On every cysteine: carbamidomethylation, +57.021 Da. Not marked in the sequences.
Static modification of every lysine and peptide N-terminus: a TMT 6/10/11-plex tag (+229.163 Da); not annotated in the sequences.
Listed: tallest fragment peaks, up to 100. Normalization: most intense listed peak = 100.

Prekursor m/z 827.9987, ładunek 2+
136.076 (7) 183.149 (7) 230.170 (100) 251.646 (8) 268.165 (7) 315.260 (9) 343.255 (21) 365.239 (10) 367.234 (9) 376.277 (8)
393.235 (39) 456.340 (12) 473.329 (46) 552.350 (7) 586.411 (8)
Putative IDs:
1. YPLGVYFLPK (prob. 90%)
Modified residues: only the fixed ones
Theoretical neutral mass: 1653.9900 Da
Precursor error: -4.3 ppm
Explained intensity: 78%
Bonds covered: 4 of 9
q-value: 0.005
From protein: adenosylhomocysteinase (ahcy, Q803T5)
Precursor neutral mass: 1653.983 Da
Order taken from the database: P2-F7
Peak annotations: 230.17 (cleaved tag), 473.33 (y2+), 393.24 (b1+), 365.24 (a1+), 367.23 (int(PLGV)), 586.41 (y3+), 376.28 (y1+), 268.17 (int(PLG)), 136.08 (imm Y)

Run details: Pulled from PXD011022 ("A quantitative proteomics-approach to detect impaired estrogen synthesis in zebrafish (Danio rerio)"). The sample was taken from Danio rerio. Experimental condition: material: liver; time: 21 days exposure. The protein sample was treated with trypsin for digestion. MS used: Q Exactive.